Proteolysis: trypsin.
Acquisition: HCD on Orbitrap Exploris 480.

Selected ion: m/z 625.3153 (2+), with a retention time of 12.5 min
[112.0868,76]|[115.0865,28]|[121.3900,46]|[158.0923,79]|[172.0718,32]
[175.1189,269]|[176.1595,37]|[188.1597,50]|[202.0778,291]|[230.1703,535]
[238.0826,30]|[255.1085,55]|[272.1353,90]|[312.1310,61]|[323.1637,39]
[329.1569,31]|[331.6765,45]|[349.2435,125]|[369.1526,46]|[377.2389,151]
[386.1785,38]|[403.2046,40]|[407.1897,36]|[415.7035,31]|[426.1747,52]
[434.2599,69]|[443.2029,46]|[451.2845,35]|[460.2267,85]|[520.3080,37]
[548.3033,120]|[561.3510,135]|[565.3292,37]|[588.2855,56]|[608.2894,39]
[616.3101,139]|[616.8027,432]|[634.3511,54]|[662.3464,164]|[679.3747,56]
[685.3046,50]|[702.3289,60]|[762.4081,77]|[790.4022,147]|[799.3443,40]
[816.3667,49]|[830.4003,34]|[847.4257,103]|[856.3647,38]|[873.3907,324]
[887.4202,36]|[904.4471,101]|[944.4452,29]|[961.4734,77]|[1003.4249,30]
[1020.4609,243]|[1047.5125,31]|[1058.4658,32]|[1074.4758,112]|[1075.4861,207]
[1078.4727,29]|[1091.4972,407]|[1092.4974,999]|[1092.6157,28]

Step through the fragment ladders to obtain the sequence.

Charge 2+ and m/z 625.3153 put the neutral mass of the precursor at 1248.616 Da.

y ladder (C-terminus first), start = water + proton (19.018):
y1 175.1189: +156.1011 = R
y? 403.2046: +228.0857 = a gap that could be M + P, or N + N
y? 460.2267: +57.0221 = G
y? 588.2855: +128.0588 = Q
y? 702.3289: +114.0434 = N
y? 816.3667: +114.0378 = N
y? 873.3907: +57.0240 = G
From the last y ion up to MH+: 376.23 = F with the terminal +229.16

b series (read from the N-terminus; start 1.007, a proton):
b1 377.2389: +376.2316 = F with the terminal +229.16
b2 434.2599: +57.0210 = G
b3 548.3033: +114.0434 = N
b4 662.3464: +114.0431 = N
b5 790.4022: +128.0558 = Q
b6 847.4257: +57.0235 = G
b7 904.4471: +57.0214 = G
b8 961.4734: +57.0263 = G
Beyond the last b ion, up to the whole peptide (MH+, less water): 270.14 = a gap that could be N + R

Joining the ladders at b 961.4734 and y 175.1189: 114.04 = N

With a calculated mass of 1248.616 Da, (+229.16)-FGNNQGGGNR is the matched peptide.

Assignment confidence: 0.99
What each peak is:
175.1189	y1
403.2046	y4
460.2267	y5
588.2855	y6
702.3289	y7
816.3667	y8
873.3907	y9
377.2389	b1
434.2599	b2
548.3033	b3
662.3464	b4
790.4022	b5
847.4257	b6
904.4471	b7
961.4734	b8
158.0923	y1-NH3
272.1353	y2-NH3
329.1569	y3-NH3
386.1785	y4-NH3
443.2029	y5-NH3
685.3046	y7-NH3
799.3443	y8-NH3
856.3647	y9-NH3
830.4003	b6-NH3
887.4202	b7-NH3
944.4452	b8-NH3
349.2435	a1
520.3080	a3
634.3511	a4
762.4081	a5
616.3101	precursor-H2O++
616.8027	precursor-NH3++
172.0718	GN internal
112.0868	immonium R-NH3
230.1703	whole tag